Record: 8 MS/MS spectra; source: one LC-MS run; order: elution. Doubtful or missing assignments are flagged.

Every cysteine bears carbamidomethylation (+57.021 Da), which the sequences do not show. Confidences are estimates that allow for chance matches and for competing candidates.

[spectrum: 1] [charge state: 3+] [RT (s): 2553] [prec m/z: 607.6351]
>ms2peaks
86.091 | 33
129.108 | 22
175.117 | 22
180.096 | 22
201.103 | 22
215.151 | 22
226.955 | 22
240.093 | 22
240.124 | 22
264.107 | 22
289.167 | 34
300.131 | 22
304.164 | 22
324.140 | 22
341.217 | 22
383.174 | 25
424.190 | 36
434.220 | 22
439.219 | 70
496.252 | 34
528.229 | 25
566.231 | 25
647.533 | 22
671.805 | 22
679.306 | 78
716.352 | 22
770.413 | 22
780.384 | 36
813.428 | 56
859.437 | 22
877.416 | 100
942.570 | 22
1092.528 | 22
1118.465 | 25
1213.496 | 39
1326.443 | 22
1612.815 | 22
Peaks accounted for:
mz,ion
175.117,y1
304.164,y2
566.231,y4
679.306,y5
780.384,y6
877.416,y7
439.219,y7++
1092.528,y9
300.131,b3
813.428,y7-CH4SO
859.437,y7-H2O
383.174,b4-H2O
496.252,b5-H2O
201.103,a2
Likeliest peptide: NNATILTNTPTLM(+15.99)DER via the M+1 peak, 70% / NNATILTN(+0.98)TPTLM(+15.99)DER, 25%

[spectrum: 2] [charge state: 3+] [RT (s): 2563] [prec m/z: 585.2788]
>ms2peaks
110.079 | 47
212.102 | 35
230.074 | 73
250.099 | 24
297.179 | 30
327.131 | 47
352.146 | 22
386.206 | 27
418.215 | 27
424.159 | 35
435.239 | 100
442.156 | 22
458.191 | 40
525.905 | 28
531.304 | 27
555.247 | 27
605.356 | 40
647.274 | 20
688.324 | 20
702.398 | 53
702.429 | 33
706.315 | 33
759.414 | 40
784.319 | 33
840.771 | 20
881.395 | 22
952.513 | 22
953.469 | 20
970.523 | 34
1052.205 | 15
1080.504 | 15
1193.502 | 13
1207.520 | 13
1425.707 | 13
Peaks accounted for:
mz,ion
435.239,y3
605.356,y5
702.398,y6
759.414,y7
970.523,y9
230.074,b2
458.191,b4
555.247,b5
784.319,b7
418.215,y3-NH3
531.304,y4-NH3
212.102,int(PN)
327.131,int(DPN)
442.156,int(DPND)
Likeliest peptide: NN(+0.98)IDPNDPNGPGLPYR, 50% / N(+0.98)NIDPNDPNGPGLPYR, 45%

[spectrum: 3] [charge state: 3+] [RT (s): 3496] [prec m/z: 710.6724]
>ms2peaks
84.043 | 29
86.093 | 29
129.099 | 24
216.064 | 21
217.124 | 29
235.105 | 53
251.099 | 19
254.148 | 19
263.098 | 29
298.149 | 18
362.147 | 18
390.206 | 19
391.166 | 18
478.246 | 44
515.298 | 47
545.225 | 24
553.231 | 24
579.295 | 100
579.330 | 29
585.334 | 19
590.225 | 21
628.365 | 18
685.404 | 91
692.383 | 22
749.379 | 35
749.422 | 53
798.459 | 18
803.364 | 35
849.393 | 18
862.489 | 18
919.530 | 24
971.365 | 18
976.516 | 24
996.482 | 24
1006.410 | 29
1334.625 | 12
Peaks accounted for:
mz,ion
478.246,y4
579.295,y5
692.383,y6
749.379,y7
862.489,y8
919.530,y9
976.516,y10
263.098,b2
391.166,b3
1006.410,b9
362.147,y3-NH3
515.298,y5-CH4SO
685.404,y7-CH4SO
235.105,a2
84.043,imm(E-H2O)
Likeliest peptide: DFQAQTEGEFGGLGITVGM(+15.99)R via the M+1 peak, 90% / DFQAQ(+0.98)TEGEFGGLGITVGM(+15.99)R, 5%
Modified residues: oxidation on M19; Elemental formula: C91H141N25O32S

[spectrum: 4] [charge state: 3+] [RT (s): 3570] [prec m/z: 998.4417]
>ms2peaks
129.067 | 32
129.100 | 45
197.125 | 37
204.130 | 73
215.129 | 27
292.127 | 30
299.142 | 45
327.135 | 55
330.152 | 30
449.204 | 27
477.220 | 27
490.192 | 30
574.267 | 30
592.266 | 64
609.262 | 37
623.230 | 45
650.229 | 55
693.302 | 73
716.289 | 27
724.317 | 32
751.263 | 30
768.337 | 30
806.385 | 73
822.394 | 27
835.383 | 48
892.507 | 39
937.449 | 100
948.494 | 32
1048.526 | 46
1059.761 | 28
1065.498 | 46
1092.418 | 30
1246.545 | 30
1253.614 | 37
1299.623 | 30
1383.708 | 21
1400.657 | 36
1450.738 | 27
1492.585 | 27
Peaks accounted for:
mz,ion
204.130,y2
477.220,y5
592.266,y6
693.302,y7
806.385,y8
937.449,y9
1065.498,y10
1299.623,y12
1400.657,y13
1492.585,b17
129.100,y1-H2O
574.267,y6-H2O
Likeliest peptide: SSSGNNGGSSGNGTSQITTAYQMLTDASDGK, 90%
Modified residues: none; Elemental formula: C117H189N37O53S

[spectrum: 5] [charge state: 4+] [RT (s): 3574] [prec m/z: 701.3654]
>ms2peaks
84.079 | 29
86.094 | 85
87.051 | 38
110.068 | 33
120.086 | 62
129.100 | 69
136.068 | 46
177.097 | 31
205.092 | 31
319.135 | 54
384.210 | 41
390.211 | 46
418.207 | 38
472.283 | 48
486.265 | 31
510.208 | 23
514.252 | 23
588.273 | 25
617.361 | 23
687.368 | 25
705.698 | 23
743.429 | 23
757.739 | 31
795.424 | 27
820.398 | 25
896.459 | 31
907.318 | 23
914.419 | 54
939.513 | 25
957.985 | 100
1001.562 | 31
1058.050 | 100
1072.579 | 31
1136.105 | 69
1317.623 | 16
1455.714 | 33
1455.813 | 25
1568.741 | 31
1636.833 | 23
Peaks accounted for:
mz,ion
472.283,y4
1001.562,y8
1072.579,y9
1455.813,y12
957.985,y16++
1136.105,y20++
757.739,y20+++
795.424,y21+++
205.092,b2
319.135,b3
418.207,b4
687.368,b7
1058.050,b19++
705.698,b19+++
129.100,y1-H2O
514.252,b5-NH3
177.097,a2
384.210,int(VHF)
84.079,imm(K-NH3)
86.094,imm(L/I)
Likeliest peptide: GFNVIGVSIDSEQVHFAWKNTPVEK via the M+1 peak, 90%
Modified residues: none; Elemental formula: C128H193N33O38

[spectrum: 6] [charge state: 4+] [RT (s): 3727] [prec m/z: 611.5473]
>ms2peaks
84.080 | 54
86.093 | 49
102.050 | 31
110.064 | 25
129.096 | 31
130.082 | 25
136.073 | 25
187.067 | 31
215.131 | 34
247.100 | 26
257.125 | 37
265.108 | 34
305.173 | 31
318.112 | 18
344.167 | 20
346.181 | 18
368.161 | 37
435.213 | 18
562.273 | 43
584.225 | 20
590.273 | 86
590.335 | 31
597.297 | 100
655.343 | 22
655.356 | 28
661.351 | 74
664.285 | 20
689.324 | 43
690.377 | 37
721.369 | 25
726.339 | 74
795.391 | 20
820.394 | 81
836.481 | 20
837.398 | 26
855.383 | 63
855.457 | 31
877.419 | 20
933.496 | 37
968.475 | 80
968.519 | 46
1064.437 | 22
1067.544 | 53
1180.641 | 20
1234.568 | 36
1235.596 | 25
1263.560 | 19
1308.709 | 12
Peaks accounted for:
mz,ion
597.297,y5
726.339,y6
855.383,y7
968.475,y8
1067.544,y9
1180.641,y10
1308.709,y12
690.377,y13++
590.273,b5
689.324,b6
820.394,b7
877.419,b8
837.398,y7-H2O
368.161,b3-H2O
661.351,a6
257.125,int(GAGA)
318.112,int(MGE)
435.213,int(GFVM)
84.080,imm(K-NH3)
136.073,imm(Y)
Likeliest peptide: DRNGFVMGEGAGALVLEEYESAK via the M+1 peak, 98%
Modified residues: none; Elemental formula: C105H164N28O37S

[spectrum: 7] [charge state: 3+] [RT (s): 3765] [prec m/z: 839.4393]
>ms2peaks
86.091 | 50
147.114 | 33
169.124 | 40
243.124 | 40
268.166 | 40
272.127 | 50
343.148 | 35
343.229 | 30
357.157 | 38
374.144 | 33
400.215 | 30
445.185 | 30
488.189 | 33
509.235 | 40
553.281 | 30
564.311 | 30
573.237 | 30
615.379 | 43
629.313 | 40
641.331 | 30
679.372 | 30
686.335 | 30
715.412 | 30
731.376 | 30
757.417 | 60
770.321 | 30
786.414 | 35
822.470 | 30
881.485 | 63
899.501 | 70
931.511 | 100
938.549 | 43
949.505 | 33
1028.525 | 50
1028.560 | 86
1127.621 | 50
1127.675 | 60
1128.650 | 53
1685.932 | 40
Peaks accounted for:
mz,ion
147.114,y1
615.379,y6
931.511,y9
1127.621,y11
564.311,y11++
272.127,b3
786.414,b8
899.501,b9
1028.525,b10
881.485,b9-H2O
686.335,b13-NH3++
268.166,int(PVA)
357.157,int(CPV)
Likeliest peptide: DGVSVAKEIELSCPVANMGAQLVK via the M+1 peak, 90%
Modified residues: only the fixed ones; Elemental formula: C107H183N29O36S2

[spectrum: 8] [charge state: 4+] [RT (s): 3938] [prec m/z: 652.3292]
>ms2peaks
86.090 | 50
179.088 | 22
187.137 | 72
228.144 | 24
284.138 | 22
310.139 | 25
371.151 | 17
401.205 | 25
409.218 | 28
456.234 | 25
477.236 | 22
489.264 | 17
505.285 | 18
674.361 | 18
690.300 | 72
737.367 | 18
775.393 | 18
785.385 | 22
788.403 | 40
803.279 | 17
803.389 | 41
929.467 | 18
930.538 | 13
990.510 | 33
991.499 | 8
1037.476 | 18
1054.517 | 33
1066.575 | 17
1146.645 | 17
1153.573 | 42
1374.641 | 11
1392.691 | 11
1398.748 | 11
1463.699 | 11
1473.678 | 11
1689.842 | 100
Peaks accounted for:
mz,ion
489.264,y4
737.367,y6
1054.517,y9
1153.573,y10
788.403,y14++
1689.842,y15
401.205,b4
690.300,b7
803.389,b8
310.139,y5-NH3++
1037.476,y9-NH3
1374.641,y12-NH3
785.385,b8-H2O
775.393,a8
Likeliest peptide: TLADSSDILNIATHVSETTM(+15.99)NLDK via the M+1 peak, 80% / TLADSSDILN(+0.98)IATHVSETTM(+15.99)NLDK, 10%

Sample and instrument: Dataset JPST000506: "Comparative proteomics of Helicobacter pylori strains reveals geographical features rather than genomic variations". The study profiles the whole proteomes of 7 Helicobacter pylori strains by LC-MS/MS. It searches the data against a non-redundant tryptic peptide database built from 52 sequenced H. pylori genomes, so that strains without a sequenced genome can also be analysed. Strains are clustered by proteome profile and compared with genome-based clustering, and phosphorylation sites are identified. The sample: organism: Helicobacter pylori. The peptides come from proteins digested with trypsin.